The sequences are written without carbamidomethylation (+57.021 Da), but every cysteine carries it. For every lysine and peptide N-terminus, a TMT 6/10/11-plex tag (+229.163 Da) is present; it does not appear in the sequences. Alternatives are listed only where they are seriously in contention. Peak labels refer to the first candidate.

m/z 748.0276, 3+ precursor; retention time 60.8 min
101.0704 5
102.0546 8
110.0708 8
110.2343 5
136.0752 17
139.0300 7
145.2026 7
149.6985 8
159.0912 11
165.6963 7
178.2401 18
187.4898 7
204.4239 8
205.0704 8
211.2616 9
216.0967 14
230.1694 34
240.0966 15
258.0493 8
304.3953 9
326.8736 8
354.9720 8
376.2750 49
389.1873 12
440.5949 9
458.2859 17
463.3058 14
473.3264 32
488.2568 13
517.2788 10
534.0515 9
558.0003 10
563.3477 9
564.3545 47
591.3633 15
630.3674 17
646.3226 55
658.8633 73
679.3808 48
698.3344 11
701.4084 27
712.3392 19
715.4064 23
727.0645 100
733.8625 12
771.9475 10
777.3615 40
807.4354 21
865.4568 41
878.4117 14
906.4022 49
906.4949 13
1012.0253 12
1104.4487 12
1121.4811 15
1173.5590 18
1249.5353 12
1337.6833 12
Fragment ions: 376.2750 [y1]; 463.3058 [y2]; 564.3545 [y3]; 679.3808 [y4]; 865.4568 [y5]; 517.2788 [b3]; 646.3226 [b4]; 777.3615 [b5]; 906.4022 [b6]; 1121.4811 [b8]; 488.2568 [y6-H2O++]; 878.4117 [a6]; 101.0704 [imm Q]; 102.0546 [imm E]; 159.0912 [imm W]; 230.1694 [tag ion]
Possible peptides:
#1 ASEEMESQQQWDTSK, confident, 99%
Mods: only the fixed ones
Molecular formula: C88[13C]8H150N22[15N]2O35S
Calculated mass: 2241.0625 Da
Precursor error: -0.7 ppm
Bond coverage: 10 of 14
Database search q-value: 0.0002
Source protein: Spectrin beta chain (SPTBN1, A0ABI7VQT8)
Protein positions: 2111-2125
Protein's organism: Felis catus
Stretches of unproven order: A1-E3, S7-Q8

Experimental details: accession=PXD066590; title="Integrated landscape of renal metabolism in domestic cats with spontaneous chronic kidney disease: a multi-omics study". The sample was obtained from Felis catus. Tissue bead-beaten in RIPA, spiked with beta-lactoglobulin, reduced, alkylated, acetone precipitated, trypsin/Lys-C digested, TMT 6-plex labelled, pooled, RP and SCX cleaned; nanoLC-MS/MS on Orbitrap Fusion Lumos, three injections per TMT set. Recorded for this sample: material: kidney cortex. Protease for the digest: trypsin. Measurements were performed with Orbitrap Fusion Lumos as the instrument.